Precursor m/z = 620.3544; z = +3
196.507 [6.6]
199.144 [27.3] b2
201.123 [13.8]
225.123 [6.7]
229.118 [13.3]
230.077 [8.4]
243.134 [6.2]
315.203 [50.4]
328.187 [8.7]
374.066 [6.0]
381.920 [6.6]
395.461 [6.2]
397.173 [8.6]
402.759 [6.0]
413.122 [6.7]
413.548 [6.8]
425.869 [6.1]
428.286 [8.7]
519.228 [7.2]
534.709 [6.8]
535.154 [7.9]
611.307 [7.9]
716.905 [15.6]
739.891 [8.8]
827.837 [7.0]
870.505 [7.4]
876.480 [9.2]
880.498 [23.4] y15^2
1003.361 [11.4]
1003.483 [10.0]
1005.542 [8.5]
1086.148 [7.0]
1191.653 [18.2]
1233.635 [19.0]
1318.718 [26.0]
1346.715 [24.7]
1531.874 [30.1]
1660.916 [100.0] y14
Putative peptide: VVKRTYGVSTTEIIHR (possible, 60%) / other (possible, 40%)
Precursor neutral mass: 1858.041 Da

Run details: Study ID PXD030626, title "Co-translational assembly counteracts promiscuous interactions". Organism of origin: Saccharomyces cerevisiae. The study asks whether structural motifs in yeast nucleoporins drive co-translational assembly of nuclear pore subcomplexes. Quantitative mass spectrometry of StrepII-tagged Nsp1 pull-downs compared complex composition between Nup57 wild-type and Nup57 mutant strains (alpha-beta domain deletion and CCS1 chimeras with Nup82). The sample: material: affinity pull-down eluate. Enzyme: trypsin. Source instrument: Orbitrap Fusion Lumos. Peaks come from MaxQuant's processed lists, in which most multiply charged fragments are given as 1+.